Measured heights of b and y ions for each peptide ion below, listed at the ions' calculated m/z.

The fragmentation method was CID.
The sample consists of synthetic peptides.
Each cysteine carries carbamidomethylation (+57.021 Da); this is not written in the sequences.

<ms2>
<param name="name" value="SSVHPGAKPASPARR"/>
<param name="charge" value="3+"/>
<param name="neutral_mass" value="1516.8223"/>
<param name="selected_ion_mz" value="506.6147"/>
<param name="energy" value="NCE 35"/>
<mass_to_charge>175.071 175.119 250.159 274.140 283.140 293.675 331.220 377.720 402.257 411.199 441.767 477.286 499.310 554.323 558.793 565.273 586.342 594.312 622.852 636.310 657.379 672.363 672.386 715.902 754.432 764.405 861.458 932.495 953.564 1019.527 1107.638 1187.617</mass_to_charge>
<int>20 20 14 4 1 9 1 24 3 196 7 17 31 1000 1 4 14 5 123 9 7 45 45 2 8 11 1 1 1 3 1 1</int>
<ann>"b_2+" "y_1+" "y_4++" "b_3+" "b_6++" "y_5++" "y_2+" "y_7++" "y_3+" "b_4+" "y_8++" "y_9++" "y_4+" "y_11++" "b_12++" "b_6+" "y_5+" "b_13++" "y_12++" "b_7+" "y_6+" "b_14++" "y_13++" "y_14++" "y_7+" "b_8+" "b_9+" "b_10+" "y_9+" "b_11+" "y_11+" "b_13+"</ann>
</ms2>

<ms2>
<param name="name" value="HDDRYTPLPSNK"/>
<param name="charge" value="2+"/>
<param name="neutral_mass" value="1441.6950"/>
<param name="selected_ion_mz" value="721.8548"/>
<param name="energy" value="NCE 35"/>
<mass_to_charge>253.093 261.156 328.192 348.188 368.120 378.716 394.670 443.196 445.241 499.738 524.221 538.298 548.265 558.325 591.781 595.812 648.802 653.325 655.377 687.284 756.425 788.332 885.385 919.488 998.469 1075.589 1095.522 1182.554 1190.616 1296.597 1305.643</mass_to_charge>
<int>83 44 2 30 39 1 6 6 494 55 26 61 38 15 39 497 181 36 211 31 25 155 10 30 1000 77 16 26 158 24 20</int>
<ann>"b_2+" "y_2+" "y_6++" "y_3+" "b_3+" "y_7++" "b_6++" "b_7++" "y_4+" "b_8++" "b_4+" "y_9++" "b_9++" "y_5+" "b_10++" "y_10++" "b_11++" "y_11++" "y_6+" "b_5+" "y_7+" "b_6+" "b_7+" "y_8+" "b_8+" "y_9+" "b_9+" "b_10+" "y_10+" "b_11+" "y_11+"</ann>
</ms2>

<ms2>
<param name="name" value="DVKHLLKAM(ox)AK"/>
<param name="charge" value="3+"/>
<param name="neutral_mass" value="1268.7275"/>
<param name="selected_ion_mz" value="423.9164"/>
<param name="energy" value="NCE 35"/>
<mass_to_charge>147.113 172.102 183.096 215.103 218.150 282.662 297.174 339.204 343.198 353.716 395.746 417.763 436.222 453.282 464.276 480.257 526.800 528.323 562.318 564.317 593.341 677.401 706.425 790.486 927.544</mass_to_charge>
<int>125 19 44 92 39 67 44 134 117 55 499 1000 134 38 587 62 80 765 276 276 82 52 53 18 6</int>
<ann>"y_1+" "b_3++" "y_3++" "b_2+" "y_2+" "y_5++" "b_5++" "y_6++" "b_3+" "b_6++" "y_7++" "b_7++" "y_4+" "b_8++" "y_8++" "b_4+" "b_9++" "y_9++" "b_10++" "y_5+" "b_5+" "y_6+" "b_6+" "y_7+" "y_8+"</ann>
</ms2>

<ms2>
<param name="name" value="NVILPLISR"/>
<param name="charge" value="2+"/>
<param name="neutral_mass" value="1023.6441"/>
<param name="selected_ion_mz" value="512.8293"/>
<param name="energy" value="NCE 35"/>
<mass_to_charge>175.119 214.119 244.663 262.151 293.190 327.203 349.732 375.235 406.274 440.287 455.808 488.319 537.340 585.372 650.424 698.456 763.508 811.540 850.540 910.608</mass_to_charge>
<int>3 267 1 14 9 314 3 6 19 232 11 3 4 378 4 407 15 1000 2 1</int>
<ann>"y_1+" "b_2+" "y_4++" "y_2+" "y_5++" "b_3+" "y_6++" "y_3+" "y_7++" "b_4+" "y_8++" "y_4+" "b_5+" "y_5+" "b_6+" "y_6+" "b_7+" "y_7+" "b_8+" "y_8+"</ann>
</ms2>

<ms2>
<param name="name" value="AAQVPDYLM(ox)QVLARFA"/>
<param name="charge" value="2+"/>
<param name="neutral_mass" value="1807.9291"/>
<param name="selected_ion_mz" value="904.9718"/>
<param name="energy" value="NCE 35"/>
<mass_to_charge>271.140 370.208 393.224 464.262 467.261 476.258 577.346 582.288 614.331 676.414 720.371 745.352 769.905 786.914 804.473 833.935 858.436 860.448 869.453 951.508 1005.471 1064.592 1133.530 1227.655 1232.598 1342.682 1345.682 1416.719 1439.735 1538.804</mass_to_charge>
<int>60 233 176 247 23 6 233 17 20 110 484 120 288 784 206 73 54 1000 132 41 18 92 43 31 192 29 232 234 845 57</int>
<ann>"b_3+" "b_4+" "y_3+" "y_4+" "b_5+" "y_8++" "y_5+" "b_6+" "y_10++" "y_6+" "y_12++" "b_7+" "y_13++" "b_14++" "y_7+" "y_14++" "b_8+" "b_15++" "y_15++" "y_8+" "b_9+" "y_9+" "b_10+" "y_10+" "b_11+" "y_11+" "b_12+" "b_13+" "y_12+" "y_13+"</ann>
</ms2>

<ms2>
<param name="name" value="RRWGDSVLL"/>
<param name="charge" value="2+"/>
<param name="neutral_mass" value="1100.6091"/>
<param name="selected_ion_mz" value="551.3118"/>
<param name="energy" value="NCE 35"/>
<mass_to_charge>245.186 278.659 313.210 336.172 344.254 379.688 429.222 431.286 473.261 485.764 499.289 546.313 556.310 603.335 671.337 758.369 789.414 857.438 945.515 970.522</mass_to_charge>
<int>51 16 33 1000 3 81 145 7 5 305 5 1 5 1 49 1 14 17 9 3</int>
<ann>"y_2+" "b_4++" "b_2+" "b_5++" "y_3+" "b_6++" "b_7++" "y_4+" "y_8++" "b_8++" "b_3+" "y_5+" "b_4+" "y_6+" "b_5+" "b_6+" "y_7+" "b_7+" "y_8+" "b_8+"</ann>
</ms2>

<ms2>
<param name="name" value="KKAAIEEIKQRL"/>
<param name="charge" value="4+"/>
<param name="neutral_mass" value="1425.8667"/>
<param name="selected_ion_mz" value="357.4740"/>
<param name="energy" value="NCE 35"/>
<mass_to_charge>110.083 129.102 132.102 133.762 144.605 171.457 182.124 208.634 214.471 256.681 257.197 257.485 272.682 288.203 295.180 321.203 328.234 329.224 337.878 367.221 380.564 385.724 390.900 393.745 399.271 416.262 432.598 433.598 442.266 458.267 506.314 512.355 544.357 550.327 570.343 585.846 641.398 649.893 657.441 770.441 786.483 883.525 915.526</mass_to_charge>
<int>1 85 4 1 1 1 3 15 1 18 9 9 80 20 1 77 15 1000 4 13 3 152 11 66 24 211 3 173 6 787 8 16 44 26 1 19 16 1 16 1 1 1 1</int>
<ann>"b_3+++" "b_2++" "y_1+" "b_4+++" "y_2++" "b_5+++" "y_4+++" "y_3++" "b_6+++" "b_5++" "b_2+" "b_7+++" "y_4++" "y_2+" "b_8+++" "b_6++" "b_3+" "y_5++" "b_9+++" "y_9+++" "b_10+++" "b_7++" "y_10+++" "y_6++" "b_4+" "y_3+" "b_11+++" "y_11+++" "b_8++" "y_7++" "b_9++" "b_5+" "y_4+" "y_9++" "b_10++" "y_10++" "b_6+" "y_11++" "y_5+" "b_7+" "y_6+" "b_8+" "y_7+"</ann>
</ms2>

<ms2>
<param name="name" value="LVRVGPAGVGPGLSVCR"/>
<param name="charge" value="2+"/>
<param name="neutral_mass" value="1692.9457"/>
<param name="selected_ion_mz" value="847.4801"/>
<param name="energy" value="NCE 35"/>
<mass_to_charge>335.150 369.261 423.219 425.269 434.218 468.329 472.753 501.263 502.306 521.250 525.351 530.817 585.308 587.359 622.404 630.875 634.334 663.353 680.409 691.356 693.441 741.404 750.462 760.424 788.408 790.938 849.531 906.552 944.498 1001.520 1003.605 1060.626 1072.557 1169.609 1173.710 1226.631 1260.742 1325.699 1359.811 1519.841</mass_to_charge>
<int>60 291 62 29 73 133 32 28 28 189 103 41 65 67 70 55 100 70 73 105 226 253 258 114 405 186 81 452 189 431 83 138 85 492 312 1000 196 710 236 257</int>
<ann>"y_2+" "b_3+" "y_8++" "b_9++" "y_3+" "b_4+" "y_9++" "y_10++" "b_11++" "y_4+" "b_5+" "b_12++" "y_12++" "b_13++" "b_6+" "b_14++" "y_5+" "y_14++" "b_15++" "y_6+" "b_7+" "y_15++" "b_8+" "b_16++" "y_7+" "y_16++" "b_9+" "b_10+" "y_9+" "y_10+" "b_11+" "b_12+" "y_11+" "y_12+" "b_13+" "y_13+" "b_14+" "y_14+" "b_15+" "b_16+"</ann>
</ms2>

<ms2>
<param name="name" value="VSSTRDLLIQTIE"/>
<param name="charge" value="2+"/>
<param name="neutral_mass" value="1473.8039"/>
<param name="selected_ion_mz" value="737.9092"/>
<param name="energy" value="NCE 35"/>
<mass_to_charge>261.145 274.140 323.661 362.192 375.187 380.203 490.251 493.287 531.289 557.317 603.335 607.841 644.859 646.315 664.383 688.375 716.419 759.400 829.503 872.484 944.530 985.568 1100.631 1113.626 1201.679 1214.674 1288.711 1327.758 1375.743</mass_to_charge>
<int>48 1 2 71 7 2 356 19 24 74 156 564 39 189 641 27 79 110 21 315 10 1000 16 302 7 146 5 13 1</int>
<ann>"y_2+" "b_3+" "b_6++" "y_3+" "b_4+" "b_7++" "y_4+" "b_9++" "b_5+" "b_10++" "y_5+" "b_11++" "y_11++" "b_6+" "b_12++" "y_12++" "y_6+" "b_7+" "y_7+" "b_8+" "y_8+" "b_9+" "y_9+" "b_10+" "y_10+" "b_11+" "y_11+" "b_12+" "y_12+"</ann>
</ms2>

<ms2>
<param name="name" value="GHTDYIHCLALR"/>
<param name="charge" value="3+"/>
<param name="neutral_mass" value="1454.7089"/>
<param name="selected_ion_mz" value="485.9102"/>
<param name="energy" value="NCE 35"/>
<mass_to_charge>148.571 175.119 180.124 195.088 206.085 287.616 288.203 296.135 316.681 344.158 359.240 385.211 411.162 412.688 441.753 472.324 523.284 549.245 574.226 580.798 584.764 631.322 632.355 641.306 687.310 699.851 769.414 824.369 882.498 984.399 1045.561 1160.588 1168.520</mass_to_charge>
<int>1 34 1 193 2 2 28 24 35 2 133 219 39 144 38 239 296 47 29 196 36 1000 632 35 99 2 117 15 14 1 3 1 1</int>
<ann>"b_3++" "y_1+" "y_3++" "b_2+" "b_4++" "b_5++" "y_2+" "b_3+" "y_5++" "b_6++" "y_3+" "y_6++" "b_4+" "b_7++" "y_7++" "y_4+" "y_8++" "b_9++" "b_5+" "y_9++" "b_10++" "y_10++" "y_5+" "b_11++" "b_6+" "y_11++" "y_6+" "b_7+" "y_7+" "b_8+" "y_8+" "y_9+" "b_10+"</ann>
</ms2>

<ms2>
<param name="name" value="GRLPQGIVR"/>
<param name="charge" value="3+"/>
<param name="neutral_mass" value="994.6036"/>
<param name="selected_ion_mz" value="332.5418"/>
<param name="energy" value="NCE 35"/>
<mass_to_charge>164.111 175.119 194.139 212.637 214.130 222.650 274.187 276.666 286.679 305.177 327.214 335.206 361.719 387.271 391.748 411.253 424.267 444.293 469.798 552.325 572.352 609.347 722.431</mass_to_charge>
<int>1 206 60 58 33 58 284 812 29 106 1000 2 235 73 61 62 21 743 52 43 14 15 1</int>
<ann>"b_3++" "y_1+" "y_3++" "b_4++" "b_2+" "y_4++" "y_2+" "b_5++" "y_5++" "b_6++" "b_3+" "y_6++" "b_7++" "y_3+" "y_7++" "b_8++" "b_4+" "y_4+" "y_8++" "b_5+" "y_5+" "b_6+" "b_7+"</ann>
</ms2>